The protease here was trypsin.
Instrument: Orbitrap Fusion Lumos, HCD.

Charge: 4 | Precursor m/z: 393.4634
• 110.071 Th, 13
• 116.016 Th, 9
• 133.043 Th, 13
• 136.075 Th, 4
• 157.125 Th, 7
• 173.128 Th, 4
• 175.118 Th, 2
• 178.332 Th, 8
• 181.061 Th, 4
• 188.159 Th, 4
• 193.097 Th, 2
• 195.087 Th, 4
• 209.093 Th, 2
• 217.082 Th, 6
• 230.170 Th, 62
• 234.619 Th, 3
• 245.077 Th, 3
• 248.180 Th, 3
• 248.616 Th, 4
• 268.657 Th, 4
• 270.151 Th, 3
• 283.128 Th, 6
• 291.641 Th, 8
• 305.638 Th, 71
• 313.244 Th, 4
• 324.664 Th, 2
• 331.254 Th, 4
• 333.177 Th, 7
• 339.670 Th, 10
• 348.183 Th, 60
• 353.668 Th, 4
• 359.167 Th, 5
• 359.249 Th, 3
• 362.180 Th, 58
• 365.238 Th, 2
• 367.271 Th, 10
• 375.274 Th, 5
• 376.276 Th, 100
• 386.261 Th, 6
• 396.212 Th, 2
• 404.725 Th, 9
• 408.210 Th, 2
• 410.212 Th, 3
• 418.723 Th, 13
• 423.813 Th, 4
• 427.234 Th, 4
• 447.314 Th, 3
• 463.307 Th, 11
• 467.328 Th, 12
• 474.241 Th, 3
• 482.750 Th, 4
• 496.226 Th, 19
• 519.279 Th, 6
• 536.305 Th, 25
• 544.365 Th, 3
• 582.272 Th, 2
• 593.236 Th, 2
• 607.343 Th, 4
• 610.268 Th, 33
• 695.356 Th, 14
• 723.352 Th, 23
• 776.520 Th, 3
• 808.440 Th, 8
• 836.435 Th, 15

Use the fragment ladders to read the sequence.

Precursor m/z = 393.4634, charge = 4+, neutral mass = 1569.824 Da.

y ions, from the C-terminus, starting at water plus a proton (19.018):
y1 376.276: +357.258 = K(+229.16)
y2 536.305: +160.029 = C(+57.02)
y3 607.343: +71.038 = A
Last y ion to whole peptide (MH+): 963.49 = an unread stretch

Start at 1.007 (a proton) and follow the b series from the N-terminus:
b? 359.167: +358.160 = an unread stretch
b? 496.226: +137.059 = H
b? 610.268: +114.042 = N
b? 723.352: +113.084 = L/I
b? 836.435: +113.083 = L/I

Between the cleavages of b 836.435 and y 607.343, by the precursor mass: 128.06 = Q

The steps fix (358.160 Da)HNLLQAC(+57.02)K(+229.16), where a mass stands for residues that they leave open. I and L are not distinguished.

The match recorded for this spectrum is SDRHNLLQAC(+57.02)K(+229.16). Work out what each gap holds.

Gap 358.160 -> SDR (358.160)
The whole peptide comes to 1569.825 Da, against 1569.824 measured.

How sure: confident
Interpreted peaks: {"imm H": 110.071, "imm C(cam)": 133.043, "whole tag": 230.170, "b4^2+": 248.616, "y2^2+": 268.657, "b5^2+": 305.638, "b6-NH3^2+": 353.668, "b3": 359.167, "y1-NH3": 359.249, "b6^2+": 362.180, "y1": 376.276, "internal RHN": 408.210, "b7-NH3^2+": 410.212, "b7^2+": 418.723, "b8-NH3^2+": 474.241, "b8^2+": 482.750, "b4": 496.226, "y2-NH3": 519.279, "y2": 536.305, "a5": 582.272, "b5-NH3": 593.236, "y3": 607.343, "b5": 610.268, "a6": 695.356, "b6": 723.352, "a7": 808.440, "b7": 836.435}